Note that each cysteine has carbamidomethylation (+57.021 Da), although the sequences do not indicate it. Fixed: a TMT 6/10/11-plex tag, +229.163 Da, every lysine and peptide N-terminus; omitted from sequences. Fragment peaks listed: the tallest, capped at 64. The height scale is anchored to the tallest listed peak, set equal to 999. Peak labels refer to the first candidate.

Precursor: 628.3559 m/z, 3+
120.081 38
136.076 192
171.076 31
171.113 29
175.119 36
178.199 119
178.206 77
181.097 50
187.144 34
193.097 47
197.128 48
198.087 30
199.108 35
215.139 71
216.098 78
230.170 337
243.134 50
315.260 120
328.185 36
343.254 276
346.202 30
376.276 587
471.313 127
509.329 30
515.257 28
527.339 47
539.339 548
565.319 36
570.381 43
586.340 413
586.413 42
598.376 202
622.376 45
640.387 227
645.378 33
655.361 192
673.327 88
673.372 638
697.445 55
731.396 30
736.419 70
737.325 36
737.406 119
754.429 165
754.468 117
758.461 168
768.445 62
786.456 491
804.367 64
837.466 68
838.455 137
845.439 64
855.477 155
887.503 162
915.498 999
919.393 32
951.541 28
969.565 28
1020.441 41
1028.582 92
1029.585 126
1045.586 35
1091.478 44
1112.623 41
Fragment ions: 376.276 -> y1, 539.339 -> y2, 640.387 -> y3, 754.429 -> y4, 855.477 -> y5, 343.254 -> b1, 471.313 -> b2, 586.340 -> b3, 673.372 -> b4, 786.456 -> b5, 915.498 -> b6, 1028.582 -> b7, 622.376 -> y3-H2O, 736.419 -> y4-H2O, 737.406 -> y4-NH3, 837.466 -> y5-H2O, 838.455 -> y5-NH3, 951.541 -> y6-NH3, 655.361 -> b4-H2O, 768.445 -> b5-H2O, 315.260 -> a1, 645.378 -> a4, 758.461 -> a5, 887.503 -> a6, 187.144 -> IT-CO internal, 197.128 -> IT-H2O internal, 198.087 -> TN-H2O internal, 215.139 -> IT internal, 216.098 -> TN internal, 243.134 -> LE internal, 136.076 -> imm. Y, 230.170 -> tag ion
Peptide call: IQDSLEITNTYK
Confidence: 0.99
PTMs: only the fixed ones
Mass error: +0.3 ppm
Source protein: Long-chain fatty acid transport protein 5 (Slc27a5, Q4LDG0)
Residues: 630-641
Taxon: Mus musculus
Measured neutral mass: 1882.046 Da

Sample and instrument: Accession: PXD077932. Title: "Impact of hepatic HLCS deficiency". The analysed material came from Mus musculus. Experimental condition: run type: fraction series; material: liver; genotype: Hlcs floxed; time: 24 h fasted; tmt mix: eGFP-injected control and iCre-injected Hlcs liver knockout; fraction: 5. The peptides result from digestion with trypsin. The measurements used Orbitrap Fusion Lumos as the mass spectrometer and HCD for fragmentation.